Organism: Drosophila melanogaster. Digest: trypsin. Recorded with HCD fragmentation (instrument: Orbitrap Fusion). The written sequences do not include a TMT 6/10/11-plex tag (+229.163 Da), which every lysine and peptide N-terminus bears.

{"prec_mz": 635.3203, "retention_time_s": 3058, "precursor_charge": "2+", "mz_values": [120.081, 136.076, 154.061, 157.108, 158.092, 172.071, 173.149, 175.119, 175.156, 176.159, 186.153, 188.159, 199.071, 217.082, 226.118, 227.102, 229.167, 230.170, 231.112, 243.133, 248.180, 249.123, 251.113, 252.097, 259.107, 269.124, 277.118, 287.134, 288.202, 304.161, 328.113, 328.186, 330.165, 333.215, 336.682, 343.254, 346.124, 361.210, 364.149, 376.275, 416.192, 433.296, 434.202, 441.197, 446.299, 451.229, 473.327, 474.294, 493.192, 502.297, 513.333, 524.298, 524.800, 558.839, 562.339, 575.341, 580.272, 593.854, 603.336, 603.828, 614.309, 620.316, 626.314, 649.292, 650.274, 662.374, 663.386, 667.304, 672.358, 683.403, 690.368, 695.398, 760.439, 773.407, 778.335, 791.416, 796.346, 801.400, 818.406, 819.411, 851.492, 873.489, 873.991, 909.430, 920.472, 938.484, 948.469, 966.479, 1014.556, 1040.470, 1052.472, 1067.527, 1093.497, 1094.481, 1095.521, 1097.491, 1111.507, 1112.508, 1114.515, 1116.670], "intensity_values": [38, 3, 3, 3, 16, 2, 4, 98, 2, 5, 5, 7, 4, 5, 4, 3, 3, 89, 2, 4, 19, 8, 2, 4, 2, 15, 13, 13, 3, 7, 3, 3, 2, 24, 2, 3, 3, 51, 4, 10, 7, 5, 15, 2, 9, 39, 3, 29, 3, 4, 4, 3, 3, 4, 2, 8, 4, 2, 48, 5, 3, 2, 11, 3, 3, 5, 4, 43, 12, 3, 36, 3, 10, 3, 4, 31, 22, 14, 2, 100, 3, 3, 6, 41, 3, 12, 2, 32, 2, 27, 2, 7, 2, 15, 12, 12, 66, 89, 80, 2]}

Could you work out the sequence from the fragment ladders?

Precursor (2+) at m/z 635.3203: neutral mass 1268.626 Da.

Reading the y ions from the C-terminus, with water plus a proton (19.018) as the start:
y1 175.119: +156.101 = R
y2 304.161: +129.042 = E
y3 451.229: +147.068 = F
y4 580.272: +129.043 = E
y5 667.304: +87.032 = S
y6 796.346: +129.042 = E
y7 909.430: +113.084 = L/I
The last y ion falls 360.20 short of MH+, which corresponds to M with the terminal +229.16

b series (read from the N-terminus; start 1.007, a proton):
b1 361.210: +360.203 = M with the terminal +229.16
b2 474.294: +113.084 = L/I
b3 603.336: +129.042 = E
b4 690.368: +87.032 = S
b5 819.411: +129.043 = E
b6 966.479: +147.068 = F
b7 1095.521: +129.042 = E
MH+ less water exceeds the last b ion by 156.10, corresponding to R

The spectrum matches MIESEFER, whose calculated mass is 1268.627 Da. These steps cannot tell L from I.

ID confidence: confident, 99%
Identified fragments: b5 at 819.411, y1 at 175.119, whole tag at 230.170, b1 at 361.210, b3 at 603.336, y5 at 667.304, y7 at 909.430, y3 at 451.229, imm F at 120.081, b4 at 690.368, b6 at 966.479, a5 at 791.416, b2 at 474.294, a1 at 333.215, y6 at 796.346, y1-NH3 at 158.092, y3-NH3 at 434.202, b5-H2O at 801.400, y2-NH3 at 287.134, EF internal at 277.118, b4-H2O at 672.358, a6 at 938.484, b7 at 1095.521, p-H2O 2+ at 626.314, a2 at 446.299, EF-CO internal at 249.123, a3 at 575.341, a7 at 1067.527, y2 at 304.161, a4 at 662.374, ES internal at 217.082, y4 at 580.272, IE internal at 243.133, y6-H2O at 778.335, ES-H2O internal at 199.071, SEF internal at 364.149, ESE internal at 346.124, ESEF internal at 493.192, ESE-H2O internal at 328.113, y5-NH3 at 650.274, y5-H2O at 649.292, y1-H2O at 157.108, b6-H2O at 948.469, IES internal at 330.165, EF-H2O internal at 259.107